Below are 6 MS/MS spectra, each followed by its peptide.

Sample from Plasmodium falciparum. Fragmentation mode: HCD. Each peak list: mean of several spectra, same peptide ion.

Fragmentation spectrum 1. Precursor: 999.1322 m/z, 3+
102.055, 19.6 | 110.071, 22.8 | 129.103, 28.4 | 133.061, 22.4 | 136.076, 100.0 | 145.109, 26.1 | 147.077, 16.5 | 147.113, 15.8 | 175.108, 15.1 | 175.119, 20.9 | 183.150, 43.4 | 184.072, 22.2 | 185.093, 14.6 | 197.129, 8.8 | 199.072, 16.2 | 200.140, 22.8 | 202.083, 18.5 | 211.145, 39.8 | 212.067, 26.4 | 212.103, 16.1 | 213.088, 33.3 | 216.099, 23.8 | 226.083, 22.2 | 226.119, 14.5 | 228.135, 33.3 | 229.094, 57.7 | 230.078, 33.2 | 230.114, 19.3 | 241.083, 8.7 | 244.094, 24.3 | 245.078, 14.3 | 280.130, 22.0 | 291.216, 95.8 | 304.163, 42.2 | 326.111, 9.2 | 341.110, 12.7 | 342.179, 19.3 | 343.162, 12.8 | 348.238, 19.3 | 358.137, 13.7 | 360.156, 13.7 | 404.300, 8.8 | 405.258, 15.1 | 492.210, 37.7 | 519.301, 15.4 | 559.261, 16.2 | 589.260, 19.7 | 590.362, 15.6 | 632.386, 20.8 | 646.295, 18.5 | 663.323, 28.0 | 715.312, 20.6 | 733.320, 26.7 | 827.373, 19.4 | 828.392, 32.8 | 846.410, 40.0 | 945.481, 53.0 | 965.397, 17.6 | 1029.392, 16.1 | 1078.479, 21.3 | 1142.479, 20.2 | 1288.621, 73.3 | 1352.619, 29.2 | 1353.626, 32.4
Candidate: [+144.1021]-EGNNSSLVNNENNIPILFNDSM[+15.9949]DER [highly likely, 90%]
Explained intensity: 35%
Peak assignments:
102.055, 19.6 [immonium E] | 110.071, 22.8 [unassigned] | 129.103, 28.4 [unassigned] | 133.061, 22.4 [unassigned] | 136.076, 100.0 [unassigned] | 145.109, 26.1 [tag ion] | 147.077, 16.5 [unassigned] | 147.113, 15.8 [unassigned] | 175.108, 15.1 [unassigned] | 175.119, 20.9 [y(1)] | 183.150, 43.4 [unassigned] | 184.072, 22.2 [unassigned] | 185.093, 14.6 [unassigned] | 197.129, 8.8 [unassigned] | 199.072, 16.2 [unassigned] | 200.140, 22.8 [unassigned] | 202.083, 18.5 [unassigned] | 211.145, 39.8 [unassigned] | 212.067, 26.4 [unassigned] | 212.103, 16.1 [unassigned] | 213.088, 33.3 [unassigned] | 216.099, 23.8 [unassigned] | 226.083, 22.2 [unassigned] | 226.119, 14.5 [unassigned] | 228.135, 33.3 [unassigned] | 229.094, 57.7 [unassigned] | 230.078, 33.2 [unassigned] | 230.114, 19.3 [unassigned] | 241.083, 8.7 [unassigned] | 244.094, 24.3 [unassigned] | 245.078, 14.3 [unassigned] | 280.130, 22.0 [unassigned] | 291.216, 95.8 [unassigned] | 304.163, 42.2 [y(2)] | 326.111, 9.2 [unassigned] | 341.110, 12.7 [unassigned] | 342.179, 19.3 [internal NNI] | 343.162, 12.8 [unassigned] | 348.238, 19.3 [unassigned] | 358.137, 13.7 [internal NNE] | 360.156, 13.7 [unassigned] | 404.300, 8.8 [unassigned] | 405.258, 15.1 [unassigned] | 492.210, 37.7 [unassigned] | 519.301, 15.4 [unassigned] | 559.261, 16.2 [b(4)] | 589.260, 19.7 [y(5)-CH4SO] | 590.362, 15.6 [unassigned] | 632.386, 20.8 [unassigned] | 646.295, 18.5 [b(5)] | 663.323, 28.0 [unassigned] | 715.312, 20.6 [b(6)-H2O] | 733.320, 26.7 [b(6)] | 827.373, 19.4 [unassigned] | 828.392, 32.8 [b(7)-H2O] | 846.410, 40.0 [b(7)] | 945.481, 53.0 [b(8)] | 965.397, 17.6 [y(8)-CH4SO] | 1029.392, 16.1 [y(8)] | 1078.479, 21.3 [y(9)-CH4SO] | 1142.479, 20.2 [y(9)] | 1288.621, 73.3 [y(11)-CH4SO] | 1352.619, 29.2 [y(11)] | 1353.626, 32.4 [y(11) 13C]

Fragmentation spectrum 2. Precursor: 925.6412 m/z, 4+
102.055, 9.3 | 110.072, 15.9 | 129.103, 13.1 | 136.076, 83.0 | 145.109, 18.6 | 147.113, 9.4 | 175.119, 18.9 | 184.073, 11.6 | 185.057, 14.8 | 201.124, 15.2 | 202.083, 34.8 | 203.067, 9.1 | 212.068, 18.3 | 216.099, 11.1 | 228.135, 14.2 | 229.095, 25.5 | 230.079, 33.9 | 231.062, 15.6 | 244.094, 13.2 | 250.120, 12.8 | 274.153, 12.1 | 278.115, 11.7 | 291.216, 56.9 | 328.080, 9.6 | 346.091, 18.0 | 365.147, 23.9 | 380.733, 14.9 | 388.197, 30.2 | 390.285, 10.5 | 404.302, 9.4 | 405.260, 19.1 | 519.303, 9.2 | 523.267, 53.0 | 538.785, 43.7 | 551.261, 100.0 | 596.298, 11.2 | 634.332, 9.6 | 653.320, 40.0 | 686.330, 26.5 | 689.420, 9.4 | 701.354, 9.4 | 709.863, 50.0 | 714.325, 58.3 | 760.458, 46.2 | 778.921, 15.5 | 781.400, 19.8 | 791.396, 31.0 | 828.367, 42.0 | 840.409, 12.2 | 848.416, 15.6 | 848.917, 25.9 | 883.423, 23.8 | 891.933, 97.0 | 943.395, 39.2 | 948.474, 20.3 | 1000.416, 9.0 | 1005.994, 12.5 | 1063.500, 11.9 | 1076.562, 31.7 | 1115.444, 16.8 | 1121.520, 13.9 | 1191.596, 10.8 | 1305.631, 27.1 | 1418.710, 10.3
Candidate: [+144.1021]-ENYYNDGDNDDDDDISNYLNDSNDAQNK[+144.1021]R [almost certain, 99%]
Explained intensity: 81%
Peak assignments:
102.055, 9.3 [immonium E] | 110.072, 15.9 [unassigned] | 129.103, 13.1 [unassigned] | 136.076, 83.0 [immonium Y] | 145.109, 18.6 [tag ion] | 147.113, 9.4 [unassigned] | 175.119, 18.9 [y(1)] | 184.073, 11.6 [internal SN-H2O] | 185.057, 14.8 [internal DS-H2O] | 201.124, 15.2 [internal IS] | 202.083, 34.8 [internal SN] | 203.067, 9.1 [internal DS] | 212.068, 18.3 [unassigned] | 216.099, 11.1 [unassigned] | 228.135, 14.2 [internal LN] | 229.095, 25.5 [unassigned] | 230.079, 33.9 [internal ND] | 231.062, 15.6 [internal DD] | 244.094, 13.2 [unassigned] | 250.120, 12.8 [internal NY-CO] | 274.153, 12.1 [b(1)] | 278.115, 11.7 [internal NY] | 291.216, 56.9 [unassigned] | 328.080, 9.6 [unassigned] | 346.091, 18.0 [internal DDD] | 365.147, 23.9 [internal SNY] | 380.733, 14.9 [y(5)²⁺] | 388.197, 30.2 [b(2)] | 390.285, 10.5 [unassigned] | 404.302, 9.4 [unassigned] | 405.260, 19.1 [unassigned] | 519.303, 9.2 [unassigned] | 523.267, 53.0 [a(3)] | 538.785, 43.7 [y(8)²⁺] | 551.261, 100.0 [b(3)] | 596.298, 11.2 [y(9)²⁺] | 634.332, 9.6 [unassigned] | 653.320, 40.0 [y(10)²⁺] | 686.330, 26.5 [a(4)] | 689.420, 9.4 [y(4)] | 701.354, 9.4 [y(11)-NH3²⁺] | 709.863, 50.0 [y(11)²⁺] | 714.325, 58.3 [b(4)] | 760.458, 46.2 [y(5)] | 778.921, 15.5 [unassigned] | 781.400, 19.8 [unassigned] | 791.396, 31.0 [y(12)²⁺] | 828.367, 42.0 [b(5)] | 840.409, 12.2 [unassigned] | 848.416, 15.6 [y(13)²⁺] | 848.917, 25.9 [y(13)²⁺ 13C] | 883.423, 23.8 [y(14)-NH3²⁺] | 891.933, 97.0 [y(14)²⁺] | 943.395, 39.2 [b(6)] | 948.474, 20.3 [y(15)²⁺] | 1000.416, 9.0 [b(7)] | 1005.994, 12.5 [y(16)²⁺] | 1063.500, 11.9 [y(17)²⁺] | 1076.562, 31.7 [y(8)] | 1115.444, 16.8 [b(8)] | 1121.520, 13.9 [unassigned] | 1191.596, 10.8 [y(9)] | 1305.631, 27.1 [y(10)] | 1418.710, 10.3 [y(11)]

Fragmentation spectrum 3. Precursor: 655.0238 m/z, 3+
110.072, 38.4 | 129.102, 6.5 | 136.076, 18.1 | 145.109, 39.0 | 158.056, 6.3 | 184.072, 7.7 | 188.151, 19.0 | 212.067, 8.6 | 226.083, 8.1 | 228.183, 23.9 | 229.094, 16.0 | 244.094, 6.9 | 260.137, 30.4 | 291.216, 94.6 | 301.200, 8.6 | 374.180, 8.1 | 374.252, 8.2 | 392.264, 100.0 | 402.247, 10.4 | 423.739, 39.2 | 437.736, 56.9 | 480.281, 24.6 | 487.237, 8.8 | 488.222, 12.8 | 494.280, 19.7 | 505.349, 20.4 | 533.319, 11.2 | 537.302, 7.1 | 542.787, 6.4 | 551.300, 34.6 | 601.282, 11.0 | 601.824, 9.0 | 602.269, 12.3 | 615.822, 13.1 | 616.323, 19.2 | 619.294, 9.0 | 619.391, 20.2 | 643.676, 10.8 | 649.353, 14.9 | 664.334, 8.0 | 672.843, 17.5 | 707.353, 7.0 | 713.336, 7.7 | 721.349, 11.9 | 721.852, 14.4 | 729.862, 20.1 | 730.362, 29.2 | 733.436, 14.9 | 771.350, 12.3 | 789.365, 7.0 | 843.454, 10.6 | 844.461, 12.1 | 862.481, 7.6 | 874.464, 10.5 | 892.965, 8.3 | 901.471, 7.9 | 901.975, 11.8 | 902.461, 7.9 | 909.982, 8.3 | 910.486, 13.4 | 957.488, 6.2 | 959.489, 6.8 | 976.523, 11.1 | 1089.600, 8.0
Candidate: [+144.1021]-DNNNK[+144.1021]LNENNITK[+144.1021] [almost certain, 99%]
Explained intensity: 65%
Peak assignments:
110.072, 38.4 [unassigned] | 129.102, 6.5 [unassigned] | 136.076, 18.1 [unassigned] | 145.109, 39.0 [tag ion] | 158.056, 6.3 [unassigned] | 184.072, 7.7 [unassigned] | 188.151, 19.0 [unassigned] | 212.067, 8.6 [unassigned] | 226.083, 8.1 [internal NE-H2O] | 228.183, 23.9 [unassigned] | 229.094, 16.0 [internal NN] | 244.094, 6.9 [internal NE] | 260.137, 30.4 [b(1)] | 291.216, 94.6 [y(1)] | 301.200, 8.6 [unassigned] | 374.180, 8.1 [b(2)] | 374.252, 8.2 [y(2)-H2O] | 392.264, 100.0 [y(2)] | 402.247, 10.4 [unassigned] | 423.739, 39.2 [unassigned] | 437.736, 56.9 [b(5)²⁺] | 480.281, 24.6 [unassigned] | 487.237, 8.8 [unassigned] | 488.222, 12.8 [b(3)] | 494.280, 19.7 [b(6)²⁺] | 505.349, 20.4 [y(3)] | 533.319, 11.2 [unassigned] | 537.302, 7.1 [unassigned] | 542.787, 6.4 [b(7)-NH3²⁺] | 551.300, 34.6 [b(7)²⁺] | 601.282, 11.0 [unassigned] | 601.824, 9.0 [unassigned] | 602.269, 12.3 [b(4)] | 615.822, 13.1 [b(8)²⁺] | 616.323, 19.2 [b(8)²⁺ 13C] | 619.294, 9.0 [unassigned] | 619.391, 20.2 [y(4)] | 643.676, 10.8 [unassigned] | 649.353, 14.9 [parent-NH3³⁺] | 664.334, 8.0 [b(9)-NH3²⁺] | 672.843, 17.5 [b(9)²⁺] | 707.353, 7.0 [unassigned] | 713.336, 7.7 [unassigned] | 721.349, 11.9 [b(10)-NH3²⁺] | 721.852, 14.4 [b(10)-NH3²⁺ 13C] | 729.862, 20.1 [b(10)²⁺] | 730.362, 29.2 [b(10)²⁺ 13C] | 733.436, 14.9 [y(5)] | 771.350, 12.3 [unassigned] | 789.365, 7.0 [unassigned] | 843.454, 10.6 [unassigned] | 844.461, 12.1 [y(6)-H2O] | 862.481, 7.6 [y(6)] | 874.464, 10.5 [b(5)] | 892.965, 8.3 [unassigned] | 901.471, 7.9 [unassigned] | 901.975, 11.8 [unassigned] | 902.461, 7.9 [unassigned] | 909.982, 8.3 [unassigned] | 910.486, 13.4 [unassigned] | 957.488, 6.2 [unassigned] | 959.489, 6.8 [y(7)-NH3] | 976.523, 11.1 [y(7)] | 1089.600, 8.0 [y(8)]

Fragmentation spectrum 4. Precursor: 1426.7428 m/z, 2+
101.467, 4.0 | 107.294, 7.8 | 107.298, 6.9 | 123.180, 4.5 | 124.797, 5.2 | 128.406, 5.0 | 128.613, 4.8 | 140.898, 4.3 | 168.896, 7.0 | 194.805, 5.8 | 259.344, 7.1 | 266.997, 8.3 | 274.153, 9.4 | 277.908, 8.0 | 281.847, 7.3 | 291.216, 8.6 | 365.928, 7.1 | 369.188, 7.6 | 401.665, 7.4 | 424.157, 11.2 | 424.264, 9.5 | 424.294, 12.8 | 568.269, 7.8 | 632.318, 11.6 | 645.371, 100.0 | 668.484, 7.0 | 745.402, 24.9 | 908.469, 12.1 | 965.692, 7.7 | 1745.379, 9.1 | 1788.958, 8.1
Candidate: [+144.1021]-EPNFLYVC[+57.0215]DVLFPLEQVPQEK[+144.1021] [highly likely, 90%]
Explained intensity: 48%
Peak assignments:
101.467, 4.0 [unassigned] | 107.294, 7.8 [unassigned] | 107.298, 6.9 [unassigned] | 123.180, 4.5 [unassigned] | 124.797, 5.2 [unassigned] | 128.406, 5.0 [unassigned] | 128.613, 4.8 [unassigned] | 140.898, 4.3 [unassigned] | 168.896, 7.0 [unassigned] | 194.805, 5.8 [unassigned] | 259.344, 7.1 [unassigned] | 266.997, 8.3 [unassigned] | 274.153, 9.4 [b(1)] | 277.908, 8.0 [unassigned] | 281.847, 7.3 [unassigned] | 291.216, 8.6 [y(1)] | 365.928, 7.1 [unassigned] | 369.188, 7.6 [unassigned] | 401.665, 7.4 [unassigned] | 424.157, 11.2 [unassigned] | 424.264, 9.5 [unassigned] | 424.294, 12.8 [unassigned] | 568.269, 7.8 [unassigned] | 632.318, 11.6 [b(4)] | 645.371, 100.0 [y(4)] | 668.484, 7.0 [unassigned] | 745.402, 24.9 [b(5)] | 908.469, 12.1 [b(6)] | 965.692, 7.7 [unassigned] | 1745.379, 9.1 [unassigned] | 1788.958, 8.1 [unassigned]

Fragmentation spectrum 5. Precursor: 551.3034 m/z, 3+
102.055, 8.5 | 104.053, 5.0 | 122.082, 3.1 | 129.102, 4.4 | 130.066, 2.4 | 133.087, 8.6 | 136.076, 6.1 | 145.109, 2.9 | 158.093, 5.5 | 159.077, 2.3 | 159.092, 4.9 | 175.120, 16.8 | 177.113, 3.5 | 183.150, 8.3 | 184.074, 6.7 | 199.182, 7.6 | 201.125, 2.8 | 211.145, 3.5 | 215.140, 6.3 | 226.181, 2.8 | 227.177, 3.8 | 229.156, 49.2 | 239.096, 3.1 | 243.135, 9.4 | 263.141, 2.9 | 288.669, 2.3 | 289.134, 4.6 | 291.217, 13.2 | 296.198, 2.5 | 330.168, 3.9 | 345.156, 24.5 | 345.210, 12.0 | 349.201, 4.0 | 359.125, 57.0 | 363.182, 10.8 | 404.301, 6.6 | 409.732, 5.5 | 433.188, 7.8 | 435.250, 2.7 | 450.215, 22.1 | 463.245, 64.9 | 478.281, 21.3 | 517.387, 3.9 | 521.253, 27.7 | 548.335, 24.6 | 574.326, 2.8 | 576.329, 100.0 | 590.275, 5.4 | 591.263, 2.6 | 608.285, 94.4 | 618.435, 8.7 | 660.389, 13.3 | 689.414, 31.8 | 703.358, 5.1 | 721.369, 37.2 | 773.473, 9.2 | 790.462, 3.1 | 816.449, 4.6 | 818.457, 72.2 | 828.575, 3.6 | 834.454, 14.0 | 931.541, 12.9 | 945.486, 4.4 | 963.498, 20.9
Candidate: [+144.1021]-GFNIIELLSASGMR [almost certain, 99%]
Explained intensity: 68%
Peak assignments:
102.055, 8.5 [immonium E] | 104.053, 5.0 [immonium M] | 122.082, 3.1 [unassigned] | 129.102, 4.4 [unassigned] | 130.066, 2.4 [unassigned] | 133.087, 8.6 [unassigned] | 136.076, 6.1 [unassigned] | 145.109, 2.9 [tag ion] | 158.093, 5.5 [y(1)-NH3] | 159.077, 2.3 [internal SA] | 159.092, 4.9 [unassigned] | 175.120, 16.8 [y(1)] | 177.113, 3.5 [unassigned] | 183.150, 8.3 [unassigned] | 184.074, 6.7 [unassigned] | 199.182, 7.6 [internal II-CO] | 201.125, 2.8 [internal LS] | 211.145, 3.5 [unassigned] | 215.140, 6.3 [internal IE-CO] | 226.181, 2.8 [unassigned] | 227.177, 3.8 [internal II] | 229.156, 49.2 [unassigned] | 239.096, 3.1 [unassigned] | 243.135, 9.4 [internal IE] | 263.141, 2.9 [unassigned] | 288.669, 2.3 [unassigned] | 289.134, 4.6 [y(2)-NH3] | 291.217, 13.2 [unassigned] | 296.198, 2.5 [unassigned] | 330.168, 3.9 [unassigned] | 345.156, 24.5 [unassigned] | 345.210, 12.0 [unassigned] | 349.201, 4.0 [b(2)] | 359.125, 57.0 [unassigned] | 363.182, 10.8 [y(3)] | 404.301, 6.6 [unassigned] | 409.732, 5.5 [unassigned] | 433.188, 7.8 [y(4)-NH3] | 435.250, 2.7 [a(3)] | 450.215, 22.1 [y(4)] | 463.245, 64.9 [b(3)] | 478.281, 21.3 [unassigned] | 517.387, 3.9 [unassigned] | 521.253, 27.7 [y(5)] | 548.335, 24.6 [a(4)] | 574.326, 2.8 [unassigned] | 576.329, 100.0 [b(4)] | 590.275, 5.4 [y(6)-H2O] | 591.263, 2.6 [y(6)-NH3] | 608.285, 94.4 [y(6)] | 618.435, 8.7 [unassigned] | 660.389, 13.3 [unassigned] | 689.414, 31.8 [b(5)] | 703.358, 5.1 [y(7)-H2O] | 721.369, 37.2 [y(7)] | 773.473, 9.2 [unassigned] | 790.462, 3.1 [a(6)] | 816.449, 4.6 [y(8)-H2O] | 818.457, 72.2 [b(6)] | 828.575, 3.6 [unassigned] | 834.454, 14.0 [y(8)] | 931.541, 12.9 [b(7)] | 945.486, 4.4 [y(9)-H2O] | 963.498, 20.9 [y(9)]

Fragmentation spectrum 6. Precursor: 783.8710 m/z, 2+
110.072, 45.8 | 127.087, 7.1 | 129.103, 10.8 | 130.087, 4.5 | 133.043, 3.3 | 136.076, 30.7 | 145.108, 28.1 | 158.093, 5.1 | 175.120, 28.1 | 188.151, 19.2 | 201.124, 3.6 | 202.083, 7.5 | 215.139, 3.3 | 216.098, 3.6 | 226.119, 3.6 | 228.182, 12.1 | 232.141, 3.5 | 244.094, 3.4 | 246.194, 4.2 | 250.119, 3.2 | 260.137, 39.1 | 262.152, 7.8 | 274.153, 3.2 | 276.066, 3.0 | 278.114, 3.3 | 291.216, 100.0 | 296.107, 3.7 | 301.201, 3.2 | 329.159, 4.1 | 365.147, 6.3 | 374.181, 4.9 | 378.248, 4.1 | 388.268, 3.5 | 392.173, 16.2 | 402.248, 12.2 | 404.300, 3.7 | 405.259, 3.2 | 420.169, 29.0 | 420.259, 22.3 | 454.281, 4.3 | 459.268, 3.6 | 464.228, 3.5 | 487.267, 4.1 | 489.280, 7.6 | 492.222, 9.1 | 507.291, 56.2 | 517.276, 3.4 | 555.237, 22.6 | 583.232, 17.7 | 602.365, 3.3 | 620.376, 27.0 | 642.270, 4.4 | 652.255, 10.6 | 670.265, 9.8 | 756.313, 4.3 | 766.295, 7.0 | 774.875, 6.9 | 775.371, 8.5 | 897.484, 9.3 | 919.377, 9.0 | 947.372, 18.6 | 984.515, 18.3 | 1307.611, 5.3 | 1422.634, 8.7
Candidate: [+144.1021]-DC[+57.0215]YSNYLSEK[+144.1021] [almost certain, 99%]
Explained intensity: 70%
Peak assignments:
110.072, 45.8 [unassigned] | 127.087, 7.1 [unassigned] | 129.103, 10.8 [unassigned] | 130.087, 4.5 [unassigned] | 133.043, 3.3 [immonium C(cam)] | 136.076, 30.7 [immonium Y] | 145.108, 28.1 [tag ion] | 158.093, 5.1 [unassigned] | 175.120, 28.1 [unassigned] | 188.151, 19.2 [unassigned] | 201.124, 3.6 [internal LS] | 202.083, 7.5 [internal SN] | 215.139, 3.3 [unassigned] | 216.098, 3.6 [unassigned] | 226.119, 3.6 [unassigned] | 228.182, 12.1 [unassigned] | 232.141, 3.5 [a(1)] | 244.094, 3.4 [unassigned] | 246.194, 4.2 [unassigned] | 250.119, 3.2 [internal NY-CO] | 260.137, 39.1 [b(1)] | 262.152, 7.8 [unassigned] | 274.153, 3.2 [unassigned] | 276.066, 3.0 [unassigned] | 278.114, 3.3 [internal NY] | 291.216, 100.0 [y(1)] | 296.107, 3.7 [unassigned] | 301.201, 3.2 [unassigned] | 329.159, 4.1 [unassigned] | 365.147, 6.3 [internal YSN] | 374.181, 4.9 [unassigned] | 378.248, 4.1 [unassigned] | 388.268, 3.5 [unassigned] | 392.173, 16.2 [a(2)] | 402.248, 12.2 [y(2)-H2O] | 404.300, 3.7 [unassigned] | 405.259, 3.2 [unassigned] | 420.169, 29.0 [b(2)] | 420.259, 22.3 [y(2)] | 454.281, 4.3 [unassigned] | 459.268, 3.6 [unassigned] | 464.228, 3.5 [unassigned] | 487.267, 4.1 [unassigned] | 489.280, 7.6 [y(3)-H2O] | 492.222, 9.1 [unassigned] | 507.291, 56.2 [y(3)] | 517.276, 3.4 [unassigned] | 555.237, 22.6 [a(3)] | 583.232, 17.7 [b(3)] | 602.365, 3.3 [y(4)-H2O] | 620.376, 27.0 [y(4)] | 642.270, 4.4 [a(4)] | 652.255, 10.6 [b(4)-H2O] | 670.265, 9.8 [b(4)] | 756.313, 4.3 [unassigned] | 766.295, 7.0 [b(5)-H2O] | 774.875, 6.9 [parent-H2O²⁺] | 775.371, 8.5 [parent-H2O²⁺ 13C] | 897.484, 9.3 [y(6)] | 919.377, 9.0 [a(6)] | 947.372, 18.6 [b(6)] | 984.515, 18.3 [y(7)] | 1307.611, 5.3 [y(9)] | 1422.634, 8.7 [unassigned]